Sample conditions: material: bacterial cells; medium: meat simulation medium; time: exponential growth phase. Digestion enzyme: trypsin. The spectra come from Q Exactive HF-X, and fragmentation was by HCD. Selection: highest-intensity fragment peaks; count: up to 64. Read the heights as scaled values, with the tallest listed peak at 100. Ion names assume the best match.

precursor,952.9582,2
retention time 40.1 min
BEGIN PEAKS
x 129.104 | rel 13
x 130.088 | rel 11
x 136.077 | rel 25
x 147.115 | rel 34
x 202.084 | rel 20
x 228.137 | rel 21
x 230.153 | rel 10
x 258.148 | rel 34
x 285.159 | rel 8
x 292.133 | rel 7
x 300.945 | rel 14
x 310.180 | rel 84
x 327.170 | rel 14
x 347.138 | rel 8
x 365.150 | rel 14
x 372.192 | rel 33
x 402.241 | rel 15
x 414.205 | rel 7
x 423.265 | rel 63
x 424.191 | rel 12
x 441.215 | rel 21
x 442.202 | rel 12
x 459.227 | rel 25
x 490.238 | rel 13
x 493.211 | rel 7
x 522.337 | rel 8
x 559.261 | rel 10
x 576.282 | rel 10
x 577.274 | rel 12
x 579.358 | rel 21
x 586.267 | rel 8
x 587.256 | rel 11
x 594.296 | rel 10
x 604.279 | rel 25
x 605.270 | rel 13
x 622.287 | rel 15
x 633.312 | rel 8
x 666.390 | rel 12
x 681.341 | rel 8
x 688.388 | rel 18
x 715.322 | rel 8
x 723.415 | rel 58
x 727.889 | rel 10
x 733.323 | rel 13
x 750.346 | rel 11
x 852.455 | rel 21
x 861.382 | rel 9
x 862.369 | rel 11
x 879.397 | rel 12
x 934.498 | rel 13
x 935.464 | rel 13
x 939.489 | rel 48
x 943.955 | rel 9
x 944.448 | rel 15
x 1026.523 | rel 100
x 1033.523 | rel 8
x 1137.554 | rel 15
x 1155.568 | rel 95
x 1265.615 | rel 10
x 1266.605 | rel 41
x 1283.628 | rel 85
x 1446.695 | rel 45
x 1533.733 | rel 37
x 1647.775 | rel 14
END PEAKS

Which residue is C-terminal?
Lysine (K)

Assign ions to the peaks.
y1 +K: 147.115
y2 +Y: 310.180
y3 +I: 423.265
y4 +V: 522.337
y5 +G: 579.358
y6 +S: 666.390
y7 +G: 723.415
y8 +E: 852.455
y9 +S: 939.489
y10 +S: 1026.523
y11 +E: 1155.568
y12 +Q: 1283.628
y13 +Y: 1446.695
y14 +S: 1533.733
y15 +N: 1647.775
b3 +SGI: 258.148
b4 +N: 372.192
b5 +S: 459.227
b6 +Y: 622.287
b7 +Q: 750.346
b8 +E: 879.397
y1-H2O: 129.104
y1-NH3: 130.088
y11-H2O: 1137.554
y12-H2O: 1265.615
y12-NH3: 1266.605
y12-H2O^2: 633.312
b5-H2O: 441.215
b5-NH3: 442.202
b6-H2O: 604.279
b6-NH3: 605.270
b7-NH3: 733.323
b8-H2O: 861.382
b8-NH3: 862.369
a3: 230.153
a6: 594.296
parent-H2O^2: 943.955
parent-NH3^2: 944.448
int NS: 202.084
int IN: 228.137
int GIN: 285.159
int YQ: 292.133
int NSY-H2O: 347.138
int NSY: 365.150
int NSYQ: 493.211
immonium Y: 136.077

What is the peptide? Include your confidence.
SGINSYQESSEGSGVIYK - 99%

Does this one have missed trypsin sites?
Missed cleavages: none.

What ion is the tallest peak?
m/z 1026.523 corresponds to y10, i.e. the last 10 residues (SSEGSGVIYK), charge 1+.